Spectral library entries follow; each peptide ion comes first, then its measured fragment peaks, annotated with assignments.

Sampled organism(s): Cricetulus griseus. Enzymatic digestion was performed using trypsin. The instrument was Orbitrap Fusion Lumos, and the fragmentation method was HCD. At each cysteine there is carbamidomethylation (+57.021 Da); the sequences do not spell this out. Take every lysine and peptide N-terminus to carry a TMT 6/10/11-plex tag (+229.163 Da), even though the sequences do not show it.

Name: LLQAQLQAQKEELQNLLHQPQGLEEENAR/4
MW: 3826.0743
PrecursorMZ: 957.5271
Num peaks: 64
120.081 8
136.076 7
155.093 4
159.092 3
173.150 3
175.119 7 y1
178.257 14
178.264 24
226.119 5 internal-QP
230.170 51 tag ion
242.150 5 internal-LQ
248.181 20
251.150 4 internal-LH
266.125 8 internal-HQ
283.140 3 internal-PQG
315.260 8 a1
328.221 3
343.255 15 b1
360.200 5 y3
376.276 16
392.251 4
456.338 13 b2
489.243 7 y4
522.795 4
584.397 16 b3
585.381 3
618.285 5 y5
626.801 4 y11-H2O²⁺
655.435 11 b4
686.817 4
747.328 5 y6
771.457 6
783.493 18 b5
790.999 4 b10²⁺
791.500 5 b10²⁺ 13C
855.519 9 b11²⁺
896.578 8 b6
911.528 3 b12-NH3²⁺
917.434 14 y8
920.041 13 b12²⁺
976.584 14 b13²⁺
1024.636 7 b7
1028.467 5 y9-NH3
1040.614 16 b14²⁺
1045.493 7 y9
1056.592 5
1083.636 3
1089.122 5 b15-NH3²⁺
1095.675 3 b8
1097.635 35 b15²⁺
1098.560 4
1124.537 3 y10-H2O
1125.523 6 y10-NH3
1140.183 5
1142.545 100 y10
1154.177 18 b16²⁺
1210.719 7 b17²⁺
1223.730 3 b9
1252.589 4 y11-H2O
1253.579 9 y11-NH3
1258.666 3
1270.604 13 y11
1407.663 12 y12
1520.756 3 y13
How sure: near certain, 99%